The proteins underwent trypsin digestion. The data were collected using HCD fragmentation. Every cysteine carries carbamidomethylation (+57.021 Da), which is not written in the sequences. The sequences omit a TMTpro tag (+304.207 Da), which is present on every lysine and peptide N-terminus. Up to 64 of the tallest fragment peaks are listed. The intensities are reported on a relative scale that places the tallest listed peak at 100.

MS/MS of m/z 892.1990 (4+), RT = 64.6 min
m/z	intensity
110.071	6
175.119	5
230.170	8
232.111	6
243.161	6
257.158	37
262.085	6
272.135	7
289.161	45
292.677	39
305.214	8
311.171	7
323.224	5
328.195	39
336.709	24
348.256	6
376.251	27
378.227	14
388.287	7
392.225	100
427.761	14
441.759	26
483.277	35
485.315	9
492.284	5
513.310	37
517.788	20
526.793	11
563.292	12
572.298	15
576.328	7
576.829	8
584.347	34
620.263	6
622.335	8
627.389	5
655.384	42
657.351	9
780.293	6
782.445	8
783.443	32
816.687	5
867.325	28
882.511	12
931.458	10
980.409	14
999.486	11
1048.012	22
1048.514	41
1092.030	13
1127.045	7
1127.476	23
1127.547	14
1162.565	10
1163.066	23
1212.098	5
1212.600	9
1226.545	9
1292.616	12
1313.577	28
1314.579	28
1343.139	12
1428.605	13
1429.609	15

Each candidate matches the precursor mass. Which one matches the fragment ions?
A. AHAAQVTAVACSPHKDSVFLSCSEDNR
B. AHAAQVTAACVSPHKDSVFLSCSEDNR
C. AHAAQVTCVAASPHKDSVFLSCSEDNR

AHAAQVTCVAASPHKDSVFLSCSEDNR (C).

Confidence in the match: 0.99
Identified fragments:
110.071 immonium H
175.119 y1
257.158 b2^2
262.085 internal TC
272.135 y2-NH3
289.161 y2
292.677 b3^2
305.214 intact tag
328.195 b4^2
348.256 a1
376.251 b1
392.225 b5^2
441.759 b6^2
483.277 b7-H2O^2
485.315 a2
492.284 b7^2
513.310 b2
563.292 b8-H2O^2
572.298 b8^2
584.347 b3
620.263 y5
627.389 a4
655.384 b4
657.351 b10^2
780.293 y6
782.445 internal PHKD
783.443 b5
867.325 y7
882.511 b6
980.409 y8
999.486 y14^2
1048.012 y15^2
1048.514 y15^2 isotope
1127.045 y17^2
1127.476 y9
1127.547 y17^2 isotope
1162.565 y18^2
1163.066 y18^2 isotope
1212.098 y19^2
1212.600 y19^2 isotope
1226.545 y10
1313.577 y11
1314.579 y11 isotope
1428.605 y12
1429.609 y12 isotope